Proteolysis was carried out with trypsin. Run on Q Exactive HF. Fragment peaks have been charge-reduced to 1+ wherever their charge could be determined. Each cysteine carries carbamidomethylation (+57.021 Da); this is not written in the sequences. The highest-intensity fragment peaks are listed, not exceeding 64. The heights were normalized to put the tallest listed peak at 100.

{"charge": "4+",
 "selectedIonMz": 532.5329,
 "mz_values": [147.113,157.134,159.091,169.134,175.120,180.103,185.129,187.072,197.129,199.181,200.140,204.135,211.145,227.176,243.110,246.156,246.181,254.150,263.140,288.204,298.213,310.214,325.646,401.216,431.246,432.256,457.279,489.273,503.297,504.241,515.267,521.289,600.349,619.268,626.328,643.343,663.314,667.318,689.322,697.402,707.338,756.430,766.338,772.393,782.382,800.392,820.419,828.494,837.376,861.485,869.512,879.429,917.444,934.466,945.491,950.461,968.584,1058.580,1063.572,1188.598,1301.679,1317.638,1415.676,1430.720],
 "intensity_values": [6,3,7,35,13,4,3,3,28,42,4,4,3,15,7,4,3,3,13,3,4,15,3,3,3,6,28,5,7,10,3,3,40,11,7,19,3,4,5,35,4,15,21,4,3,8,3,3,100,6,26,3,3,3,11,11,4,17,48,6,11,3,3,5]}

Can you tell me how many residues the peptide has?
20 residues.

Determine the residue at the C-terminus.
Arginine (R)

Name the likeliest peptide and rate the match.
IPVHRPTAADWGEPPASGLR - 0.99

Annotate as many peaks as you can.
600.35 (y_6), 697.40 (y_7), 1058.58 (b_10), 310.21 (b_3), 175.12 (y_1), 1301.68 (b_12), 503.30 (y_5), 159.09 (immonium W), 432.26 (y_4), 1430.72 (b_13), 211.15 (b_2), 288.20 (y_2)

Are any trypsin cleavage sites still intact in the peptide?
Zero.

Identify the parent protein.
L-ascorbate-6-phosphate lactonase UlaG (ulaG, A0ABY3YUL4), residues 87 to 106.

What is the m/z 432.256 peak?
That's y_4 at m/z 432.256, in other words the last 4 residues (SGLR), charge 1+.

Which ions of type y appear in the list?
y1, y2, y4, y5, y6 and y7.